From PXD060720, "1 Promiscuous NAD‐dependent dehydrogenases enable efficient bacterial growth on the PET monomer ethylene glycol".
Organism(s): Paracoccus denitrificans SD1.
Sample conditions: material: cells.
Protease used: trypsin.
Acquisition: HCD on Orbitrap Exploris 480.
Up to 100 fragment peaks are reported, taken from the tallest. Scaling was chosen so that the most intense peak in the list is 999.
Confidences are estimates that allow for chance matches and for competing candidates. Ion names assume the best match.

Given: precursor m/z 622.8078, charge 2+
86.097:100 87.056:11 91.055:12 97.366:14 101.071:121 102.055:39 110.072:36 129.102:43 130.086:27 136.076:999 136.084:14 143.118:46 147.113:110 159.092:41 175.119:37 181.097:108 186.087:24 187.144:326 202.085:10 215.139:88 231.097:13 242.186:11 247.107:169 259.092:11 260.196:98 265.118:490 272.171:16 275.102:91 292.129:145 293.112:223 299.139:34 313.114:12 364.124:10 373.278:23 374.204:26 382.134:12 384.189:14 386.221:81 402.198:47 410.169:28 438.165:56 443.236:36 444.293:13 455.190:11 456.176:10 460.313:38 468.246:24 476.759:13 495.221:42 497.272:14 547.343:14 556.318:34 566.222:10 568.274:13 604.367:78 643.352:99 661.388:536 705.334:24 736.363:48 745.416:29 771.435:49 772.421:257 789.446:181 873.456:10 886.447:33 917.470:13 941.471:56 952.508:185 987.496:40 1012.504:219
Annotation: 86.10 = imm L/I; 101.07 = imm Q; 102.06 = a1; 129.10 = y1-H2O; 130.09 = y1-NH3; 136.08 = imm Y; 147.11 = y1; 186.09 = internal QG; 242.19 = y2-H2O; 260.20 = y2; 265.12 = a2; 275.10 = b2-H2O; 292.13 = internal YQ; 293.11 = b2; 373.28 = y3; 386.22 = y8-H2O++; 438.17 = b3-H2O; 455.19 = internal YYQ; 456.18 = b3; 460.31 = y4; 468.25 = y9-NH3++; 476.76 = y9++; 547.34 = y5; 566.22 = b4-H2O; 604.37 = y6; 661.39 = y7; 771.44 = y8-H2O; 772.42 = y8-NH3; 789.45 = y8; 952.51 = y9
First choice: EYYQGGSSLLK
Est. probability: 90%
Modifications: none
Molecular formula: C56H85N13O19
Bond coverage: 9 of 10
Protein's organism: Paracoccus denitrificans
Observed mass: 1243.601 Da